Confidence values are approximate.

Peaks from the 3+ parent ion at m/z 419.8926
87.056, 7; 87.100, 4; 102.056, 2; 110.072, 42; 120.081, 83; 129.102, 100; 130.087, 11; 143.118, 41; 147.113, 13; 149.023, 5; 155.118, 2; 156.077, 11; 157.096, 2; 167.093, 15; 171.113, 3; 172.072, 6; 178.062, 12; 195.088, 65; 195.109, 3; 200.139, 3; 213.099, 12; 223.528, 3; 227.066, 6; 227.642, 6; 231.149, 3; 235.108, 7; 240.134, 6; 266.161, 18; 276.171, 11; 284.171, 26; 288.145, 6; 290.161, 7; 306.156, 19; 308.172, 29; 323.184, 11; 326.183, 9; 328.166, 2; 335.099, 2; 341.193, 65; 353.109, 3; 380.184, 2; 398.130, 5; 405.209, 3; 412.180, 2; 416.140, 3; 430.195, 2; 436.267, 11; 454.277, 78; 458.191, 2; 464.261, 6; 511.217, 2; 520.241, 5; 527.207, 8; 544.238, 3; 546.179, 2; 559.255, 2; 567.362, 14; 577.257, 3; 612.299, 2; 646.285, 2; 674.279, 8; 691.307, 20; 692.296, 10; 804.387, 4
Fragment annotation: 147.113 -> y1, 284.171 -> y2, 341.193 -> y3, 454.277 -> y4, 227.642 -> y4²⁺, 567.362 -> y5, 276.171 -> b2, 405.209 -> b3, 520.241 -> b4, 577.257 -> b5, 691.307 -> b6, 804.387 -> b7, 129.102 -> y1-H2O, 130.087 -> y1-NH3, 266.161 -> y2-H2O, 323.184 -> y3-H2O, 436.267 -> y4-H2O, 559.255 -> b5-H2O, 674.279 -> b6-NH3, 143.118 -> int(LG-CO), 167.093 -> int(GH-CO), 171.113 -> int(LG), 172.072 -> int(GN), 195.088 -> int(GH), 308.172 -> int(LGH), 416.140 -> int(EDGN), 430.195 -> int(KEDG), 87.056 -> immonium N, 102.056 -> immonium E, 110.072 -> immonium H, 120.081 -> immonium F
Best candidate: FKEDGNILGHK
Match confidence: 99%
Elemental formula: C56H88N16O17 | Calculated mass: 1256.6513 Da | Precursor mass error: +3.7 ppm | Matched intensity: 80% | Cleavages seen: 9 of 10 | Residues the ladder does not order: F1-K2

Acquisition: This one is from Verticillium dahliae JR2. Recorded for this sample: strain: JR2; material: mycelium; medium: potato dextrose medium; time: 5 days growth; extract: GFP-Trap pull-down eluate. Enzymatic digestion was performed using trypsin. Spectra from Q Exactive HF. Fragment peaks have been charge-reduced to 1+ wherever their charge could be determined.